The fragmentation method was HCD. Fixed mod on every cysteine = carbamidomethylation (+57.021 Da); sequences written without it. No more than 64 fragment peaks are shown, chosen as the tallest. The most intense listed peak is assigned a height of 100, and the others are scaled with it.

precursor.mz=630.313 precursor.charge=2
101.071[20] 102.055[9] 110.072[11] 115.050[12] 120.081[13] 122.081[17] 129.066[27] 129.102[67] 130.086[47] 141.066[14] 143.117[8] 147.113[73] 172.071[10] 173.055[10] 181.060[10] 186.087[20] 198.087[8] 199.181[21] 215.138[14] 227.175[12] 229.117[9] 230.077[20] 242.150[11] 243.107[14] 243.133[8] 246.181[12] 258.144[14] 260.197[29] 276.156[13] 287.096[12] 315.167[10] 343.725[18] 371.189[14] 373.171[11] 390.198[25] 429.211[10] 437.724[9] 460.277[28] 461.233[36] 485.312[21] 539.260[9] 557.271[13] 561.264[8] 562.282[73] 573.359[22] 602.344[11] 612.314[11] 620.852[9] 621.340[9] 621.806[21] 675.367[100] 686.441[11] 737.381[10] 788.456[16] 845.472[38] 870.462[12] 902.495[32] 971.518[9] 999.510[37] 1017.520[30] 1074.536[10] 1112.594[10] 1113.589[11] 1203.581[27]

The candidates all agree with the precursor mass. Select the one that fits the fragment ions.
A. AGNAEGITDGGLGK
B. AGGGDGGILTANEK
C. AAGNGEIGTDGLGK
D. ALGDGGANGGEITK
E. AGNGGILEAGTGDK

Chosen: B (AGGGDGGILTANEK). Count of matched b and y ions: 4 for A, 14 for B, 1 for C, 2 for D and 4 for E.

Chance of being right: 0.99
Peak labels: 147.113 is y1 +K | 276.156 is y2 +E | 390.198 is y3 +N | 461.233 is y4 +A | 562.282 is y5 +T | 675.367 is y6 +L | 788.456 is y7 +I | 845.472 is y8 +G | 902.495 is y9 +G | 1017.520 is y10 +D | 1074.536 is y11 +G | 129.066 is b2 +AG | 186.087 is b3 +G | 243.107 is b4 +G | 129.102 is y1-H2O | 130.086 is y1-NH3 | 258.144 is y2-H2O | 373.171 is y3-NH3 | 999.510 is y10-H2O | 101.071 is a2 | 621.806 is parent-NH3 2+ | 115.050 is int GG | 172.071 is int GGG | 173.055 is int GD | 199.181 is int IL-CO | 215.138 is int LT | 227.175 is int IL | 230.077 is int GGD | 287.096 is int GGGD | 102.055 is Imm-E